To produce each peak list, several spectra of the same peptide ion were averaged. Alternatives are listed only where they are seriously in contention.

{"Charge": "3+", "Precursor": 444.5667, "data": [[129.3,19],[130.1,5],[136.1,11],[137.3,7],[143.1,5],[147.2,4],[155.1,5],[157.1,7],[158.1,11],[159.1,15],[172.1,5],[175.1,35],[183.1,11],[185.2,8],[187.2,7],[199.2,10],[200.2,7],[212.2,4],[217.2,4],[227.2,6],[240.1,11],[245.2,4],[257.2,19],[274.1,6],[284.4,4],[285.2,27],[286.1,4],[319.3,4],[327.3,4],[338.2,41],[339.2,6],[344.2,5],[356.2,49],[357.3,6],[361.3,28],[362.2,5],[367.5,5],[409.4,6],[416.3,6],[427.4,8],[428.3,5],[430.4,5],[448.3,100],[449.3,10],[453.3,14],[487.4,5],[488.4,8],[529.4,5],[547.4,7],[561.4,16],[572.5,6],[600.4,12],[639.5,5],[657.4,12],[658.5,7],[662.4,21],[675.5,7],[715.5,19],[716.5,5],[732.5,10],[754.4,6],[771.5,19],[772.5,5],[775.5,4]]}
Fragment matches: y1-NH3 (158.1), y1 (175.1), a2 (257.2), b2 (285.2), y6++ or b3-H2O (338.2), y3-NH3 (344.2), b3 (356.2), b3 isotope (357.3), y3 (361.3), y3 isotope (362.2), y4 (448.3), y4 isotope (449.3), b4 (453.3), y5 (561.4), b5 (600.4), b6 (657.4), y6 (675.5), y7 (732.5), b7 (771.5), b7 isotope (772.5)
Candidate sequences:
#1 HFAPFGNISSVR: 99%
Theoretical neutral mass: 1330.6782 Da

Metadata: Sample from Zea mays. Fragmentation used: HCD. Fragment masses are of low resolution, good to about 0.5 m/z.